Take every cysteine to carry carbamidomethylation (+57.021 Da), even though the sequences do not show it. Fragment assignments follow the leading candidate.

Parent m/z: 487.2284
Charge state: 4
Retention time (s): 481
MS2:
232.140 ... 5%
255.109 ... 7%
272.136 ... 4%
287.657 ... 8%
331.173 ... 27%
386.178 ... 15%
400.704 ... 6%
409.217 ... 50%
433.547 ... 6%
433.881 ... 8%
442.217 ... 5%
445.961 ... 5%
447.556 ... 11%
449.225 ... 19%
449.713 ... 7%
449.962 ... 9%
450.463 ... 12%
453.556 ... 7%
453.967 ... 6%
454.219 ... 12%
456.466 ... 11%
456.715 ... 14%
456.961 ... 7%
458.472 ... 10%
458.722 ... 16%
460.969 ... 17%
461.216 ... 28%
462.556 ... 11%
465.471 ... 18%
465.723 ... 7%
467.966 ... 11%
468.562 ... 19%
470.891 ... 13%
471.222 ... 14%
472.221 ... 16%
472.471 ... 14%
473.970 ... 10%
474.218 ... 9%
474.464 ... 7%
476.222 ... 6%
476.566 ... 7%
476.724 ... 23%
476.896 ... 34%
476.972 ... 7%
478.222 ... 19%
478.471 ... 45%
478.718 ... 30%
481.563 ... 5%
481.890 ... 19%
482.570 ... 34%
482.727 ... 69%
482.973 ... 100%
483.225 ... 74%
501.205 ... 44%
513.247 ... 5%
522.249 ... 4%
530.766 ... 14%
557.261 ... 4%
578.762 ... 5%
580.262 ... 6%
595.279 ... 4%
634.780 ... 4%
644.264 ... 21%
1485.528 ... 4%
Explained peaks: 255.109 (b2-17), 272.136 (b2), 331.173 (y5(2+)), 386.178 (b3), 458.472 (y14(4+)), 458.722 (y14(4+) iso1), 482.570 (y11(3+)), 482.727 (p-18(4+)), 482.973 (p-17(4+)), 483.225 (p-17(4+) iso1), 501.205 (b4), 522.249 (y8-17(2+)), 530.766 (y8(2+)), 578.762 (b9(2+))
Possible sequences:
- DRNDNRDRNENRERS, 90%
Modifications: none
Formula: C71H120N34O31
Backbone bonds with an ion: 7 of 14
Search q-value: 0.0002
Protein: Protein PRRC2C-like (LOC113493000, A0A7E5VE28)
Position in protein: 526-540
Protein's organism: Trichoplusia ni
Observed mass: 1944.884 Da

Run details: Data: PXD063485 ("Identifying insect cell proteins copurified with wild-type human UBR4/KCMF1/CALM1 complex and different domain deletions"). organism=Trichoplusia ni. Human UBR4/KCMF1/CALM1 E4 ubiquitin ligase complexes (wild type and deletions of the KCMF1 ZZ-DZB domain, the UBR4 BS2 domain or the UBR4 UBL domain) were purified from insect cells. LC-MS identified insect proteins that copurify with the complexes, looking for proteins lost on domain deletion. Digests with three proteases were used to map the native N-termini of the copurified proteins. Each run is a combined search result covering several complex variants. Sample details: strain: High Five cells; material: purified recombinant human UBR4/KCMF1/CALM1 complex with copurified insect proteins; extract: HisTrap affinity and size-exclusion purification. The protease here was Asp-N. Spectra were recorded on Orbitrap Exploris 480 using HCD fragmentation.